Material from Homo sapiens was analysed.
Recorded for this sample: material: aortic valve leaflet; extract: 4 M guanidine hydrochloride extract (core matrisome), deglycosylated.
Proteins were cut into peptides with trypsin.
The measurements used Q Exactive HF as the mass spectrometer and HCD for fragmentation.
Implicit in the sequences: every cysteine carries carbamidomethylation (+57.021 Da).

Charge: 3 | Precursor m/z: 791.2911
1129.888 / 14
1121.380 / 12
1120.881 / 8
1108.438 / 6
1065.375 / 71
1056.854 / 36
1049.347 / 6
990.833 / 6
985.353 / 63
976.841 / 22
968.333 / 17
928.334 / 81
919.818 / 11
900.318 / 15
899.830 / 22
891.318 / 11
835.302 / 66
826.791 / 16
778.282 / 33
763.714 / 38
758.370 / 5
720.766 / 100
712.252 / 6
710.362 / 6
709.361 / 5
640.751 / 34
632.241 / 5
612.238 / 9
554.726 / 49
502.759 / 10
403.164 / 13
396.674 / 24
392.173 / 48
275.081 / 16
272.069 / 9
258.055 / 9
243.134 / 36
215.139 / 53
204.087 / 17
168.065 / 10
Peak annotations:
392.17 → y3
396.67 → y6 2+
1108.44 → y9
554.73 → y9 2+
612.24 → y10 2+
640.75 → y11 2+
720.77 → y12 2+
778.28 → y13 2+
835.30 → y14 2+
899.83 → y15 2+
928.33 → y16 2+
985.35 → y17 2+
1065.38 → y18 2+
1129.89 → y19 2+
243.13 → b2
403.16 → b3
632.24 → y11-NH3 2+
712.25 → y12-NH3 2+
826.79 → y14-NH3 2+
891.32 → y15-NH3 2+
919.82 → y16-NH3 2+
976.84 → y17-NH3 2+
1056.85 → y18-NH3 2+
1120.88 → y19-H2O 2+
1121.38 → y19-NH3 2+
215.14 → a2
275.08 → int CN
Putative IDs:
1. LECNGENDCGDNSDERDCGR (confident, 99%)
Share of listed intensity explained: 85%; Protein's organism: Homo sapiens; Neutral mass: 2370.851 Da; Order not fixed by the main ion series: N12-D14, E15-D17, C18-R20